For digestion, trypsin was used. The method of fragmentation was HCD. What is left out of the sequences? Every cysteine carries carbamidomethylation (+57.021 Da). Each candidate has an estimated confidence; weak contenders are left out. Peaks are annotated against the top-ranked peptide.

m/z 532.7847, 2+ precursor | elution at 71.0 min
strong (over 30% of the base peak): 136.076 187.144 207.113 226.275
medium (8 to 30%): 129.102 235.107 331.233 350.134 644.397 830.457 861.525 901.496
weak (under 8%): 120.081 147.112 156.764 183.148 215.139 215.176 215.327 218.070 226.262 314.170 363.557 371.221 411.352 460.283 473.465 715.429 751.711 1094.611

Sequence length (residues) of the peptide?
Peptide length = 10 residues.

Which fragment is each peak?
147.112 [y1 +K] | 331.233 [y3 +LA] | 644.397 [y6 +LAE] | 715.429 [y7 +A] | 830.457 [y8 +D] | 901.496 [y9 +A] | 235.107 [b2 +YA] | 350.134 [b3 +D] | 129.102 [y1-H2O] | 207.113 [a2] | 314.170 [internal LAE] | 136.076 [Y immonium]

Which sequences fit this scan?
1. YADALAELAK (high)

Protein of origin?
Uncharacterized protein (CHLRE_06g250450v5, A0A2K3DLW1, Chlamydomonas reinhardtii), residues 369 to 378.

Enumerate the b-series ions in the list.
b2 and b3.